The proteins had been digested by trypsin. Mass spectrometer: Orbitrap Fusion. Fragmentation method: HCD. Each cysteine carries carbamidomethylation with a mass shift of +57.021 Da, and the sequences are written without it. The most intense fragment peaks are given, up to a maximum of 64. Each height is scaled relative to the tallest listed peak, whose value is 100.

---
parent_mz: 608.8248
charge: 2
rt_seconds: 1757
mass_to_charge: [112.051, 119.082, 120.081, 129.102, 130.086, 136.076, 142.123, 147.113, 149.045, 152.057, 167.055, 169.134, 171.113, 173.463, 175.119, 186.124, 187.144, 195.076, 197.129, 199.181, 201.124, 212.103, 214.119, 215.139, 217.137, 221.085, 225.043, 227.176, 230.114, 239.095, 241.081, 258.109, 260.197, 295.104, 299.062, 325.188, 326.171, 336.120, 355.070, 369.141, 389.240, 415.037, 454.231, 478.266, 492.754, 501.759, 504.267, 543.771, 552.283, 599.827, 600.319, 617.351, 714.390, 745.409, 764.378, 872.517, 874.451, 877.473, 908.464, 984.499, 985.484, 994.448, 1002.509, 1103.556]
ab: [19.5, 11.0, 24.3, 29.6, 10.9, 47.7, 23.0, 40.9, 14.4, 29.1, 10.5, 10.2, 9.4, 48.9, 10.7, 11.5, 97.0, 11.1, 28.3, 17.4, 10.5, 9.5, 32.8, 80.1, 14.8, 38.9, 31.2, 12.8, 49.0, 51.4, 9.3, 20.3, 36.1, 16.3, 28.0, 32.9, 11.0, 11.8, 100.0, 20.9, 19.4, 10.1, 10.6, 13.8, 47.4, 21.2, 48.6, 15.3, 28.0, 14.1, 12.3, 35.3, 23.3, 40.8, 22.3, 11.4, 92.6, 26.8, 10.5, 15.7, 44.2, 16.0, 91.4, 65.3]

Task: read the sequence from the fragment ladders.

The precursor at m/z 608.8248, charge 2+, has a neutral mass of 1215.635 Da.

y series read C-terminus first; origin at water plus a proton (19.018):
y1 147.113: +128.095 = K
y2 260.197: +113.084 = L/I
y3 389.240: +129.043 = E
y4 504.267: +115.027 = D
y5 617.351: +113.084 = L/I
y6 745.409: +128.058 = Q
y7 874.451: +129.042 = E
y8 1002.509: +128.058 = Q
y9 1103.556: +101.047 = T
Difference between MH+ and the last y ion: 113.09 = L/I

Spectrum assigned to ITQEQIDELK (calc. 1215.635 Da). Note that the steps do not separate L from I.

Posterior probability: 99%
Assignments: 187.144 -> a(2), 874.451 -> y(7), 1002.509 -> y(8), 215.139 -> b(2), 1103.556 -> y(9), 230.114 -> internal TQ, 504.267 -> y(4), 492.754 -> y(8)-H2O++, 985.484 -> y(8)-NH3, 147.113 -> y(1), 745.409 -> y(6), 260.197 -> y(2), 617.351 -> y(5), 325.188 -> b(3)-H2O, 129.102 -> y(1)-H2O, 197.129 -> b(2)-H2O, 552.283 -> y(9)++, 501.759 -> y(8)++, 258.109 -> internal QE, 389.240 -> y(3), 984.499 -> y(8)-H2O, 543.771 -> y(9)-NH3++, 326.171 -> b(3)-NH3, 130.086 -> y(1)-NH3, 454.231 -> b(4)-H2O, 212.103 -> internal TQ-H2O